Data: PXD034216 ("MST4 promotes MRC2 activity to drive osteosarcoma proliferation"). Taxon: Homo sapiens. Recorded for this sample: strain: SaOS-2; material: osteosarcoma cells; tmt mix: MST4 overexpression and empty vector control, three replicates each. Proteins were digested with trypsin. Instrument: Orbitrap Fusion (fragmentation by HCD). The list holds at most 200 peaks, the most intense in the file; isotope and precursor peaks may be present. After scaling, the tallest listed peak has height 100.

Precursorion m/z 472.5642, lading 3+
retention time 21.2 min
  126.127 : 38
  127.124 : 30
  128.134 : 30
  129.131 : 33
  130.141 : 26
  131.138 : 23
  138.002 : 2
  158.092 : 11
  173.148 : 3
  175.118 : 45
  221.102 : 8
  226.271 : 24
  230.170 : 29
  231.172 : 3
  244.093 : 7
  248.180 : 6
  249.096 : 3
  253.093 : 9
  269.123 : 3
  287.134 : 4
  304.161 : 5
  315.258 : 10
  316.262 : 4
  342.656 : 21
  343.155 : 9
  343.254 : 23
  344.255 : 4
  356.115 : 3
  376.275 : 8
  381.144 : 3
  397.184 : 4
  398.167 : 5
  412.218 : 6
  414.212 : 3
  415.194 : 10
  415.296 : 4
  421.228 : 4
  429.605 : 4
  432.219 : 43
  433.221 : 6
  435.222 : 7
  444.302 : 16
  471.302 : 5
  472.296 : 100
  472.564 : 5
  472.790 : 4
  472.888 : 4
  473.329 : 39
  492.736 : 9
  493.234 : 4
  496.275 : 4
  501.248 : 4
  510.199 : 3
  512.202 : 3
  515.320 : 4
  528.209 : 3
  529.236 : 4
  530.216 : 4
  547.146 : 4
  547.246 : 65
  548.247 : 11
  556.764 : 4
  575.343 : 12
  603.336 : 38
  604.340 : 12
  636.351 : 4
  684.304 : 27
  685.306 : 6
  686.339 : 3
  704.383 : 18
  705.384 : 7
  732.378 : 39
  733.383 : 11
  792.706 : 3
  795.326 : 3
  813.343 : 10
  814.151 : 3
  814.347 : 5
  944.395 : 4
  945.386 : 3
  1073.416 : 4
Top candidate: [+229.1629]-LEMEHDQER
Conf.: near certain
Modifications: a TMT 6/10/11-plex tag on the N-terminus
Molecular formula: C55[13C]4H95N16[15N]O21S
Calculated mass: 1414.6714 Da
Intensity explained: 72%
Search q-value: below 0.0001
Peak identities: 547.25 is y4, 175.12 is y1, 432.22 is y3, 732.38 is b4, 126.13 is tag reporter, 603.34 is b3, 129.13 is tag reporter, 128.13 is tag reporter, 127.12 is tag reporter, 230.17 is cleaved tag, 684.30 is y5, 130.14 is tag reporter, 343.25 is b1, 131.14 is tag reporter, 342.66 is y5++, 704.38 is a4, 444.30 is a2, 604.34 is b3 13C, 575.34 is a3, 733.38 is b4 13C, 548.25 is y4 13C, 158.09 is y1-NH3, 415.19 is y3-NH3, 813.34 is y6, 315.26 is a1, 253.09 is int. HD, 492.74 is b6++, 343.16 is y5++ 13C, 705.38 is a4 13C, 435.22 is b5++, 244.09 is int. DQ, 685.31 is y5 13C, 433.22 is y3 13C, 814.35 is y6 13C, 472.56 is p+++, 304.16 is y2, 530.22 is y4-NH3, 344.26 is b1 13C, 287.13 is y2-NH3, 556.76 is b7++, 529.24 is y4-H2O, 316.26 is a1 13C, 493.23 is b6++ 13C, 944.40 is y7, 231.17 is cleaved tag 13C, 414.21 is y3-H2O, 528.21 is y8-H2O++